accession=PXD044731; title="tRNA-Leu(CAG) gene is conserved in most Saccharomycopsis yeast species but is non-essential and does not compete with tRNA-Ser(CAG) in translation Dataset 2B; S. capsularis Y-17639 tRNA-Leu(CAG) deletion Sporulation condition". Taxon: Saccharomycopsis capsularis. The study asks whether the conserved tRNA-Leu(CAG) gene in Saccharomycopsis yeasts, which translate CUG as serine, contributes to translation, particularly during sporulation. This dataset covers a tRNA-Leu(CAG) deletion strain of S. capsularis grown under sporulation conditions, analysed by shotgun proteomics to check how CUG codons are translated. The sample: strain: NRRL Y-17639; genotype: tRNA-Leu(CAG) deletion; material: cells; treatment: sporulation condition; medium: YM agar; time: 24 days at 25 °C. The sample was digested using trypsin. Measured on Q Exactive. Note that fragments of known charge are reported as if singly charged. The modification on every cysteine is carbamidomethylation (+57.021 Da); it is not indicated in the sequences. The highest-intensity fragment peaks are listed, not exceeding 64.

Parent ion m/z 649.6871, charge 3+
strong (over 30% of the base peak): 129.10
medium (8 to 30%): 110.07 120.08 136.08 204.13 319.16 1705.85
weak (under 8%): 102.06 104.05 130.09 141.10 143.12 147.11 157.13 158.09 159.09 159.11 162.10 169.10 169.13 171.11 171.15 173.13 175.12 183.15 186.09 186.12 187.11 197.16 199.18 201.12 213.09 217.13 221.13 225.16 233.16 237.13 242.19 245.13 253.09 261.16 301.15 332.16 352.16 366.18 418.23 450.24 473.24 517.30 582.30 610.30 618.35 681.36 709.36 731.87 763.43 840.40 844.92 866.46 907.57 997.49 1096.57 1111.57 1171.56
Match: IKPFIDHVMTFSIVDGK [0.99]
Modified residues: none | Chemical formula: C91H143N21O24S | Monoisotopic mass: 1946.0336 Da | Error: +3.0 ppm | Matched intensity: 71% | Protein match: Ribosome biogenesis protein (DASC09_023790, A0AAV5QKU2) | Protein positions: 166-182 | Order not fixed by the main ion series: I1-K2, P3-H7, T10-F11, S12-I13
Fragment matches: 104.05 is imm(M) | 110.07 is imm(H) | 120.08 is imm(F) | 129.10 is y1-H2O | 130.09 is y1-NH3 | 147.11 is y1 | 186.12 is y2-H2O | 187.11 is y2-NH3 | 204.13 is y2 | 225.16 is b2-NH3 | 242.19 is b2 | 301.15 is y3-H2O | 319.16 is y3 | 352.16 is int DHV | 366.18 is int IDH | 418.23 is y4 | 473.24 is int PFID | 610.30 is int PFIDH | 618.35 is y6 | 709.36 is int PFIDHV | 844.92 is y15-NH3++ | 866.46 is y8 | 997.49 is y9 | 1096.57 is y10 | 1705.85 is y15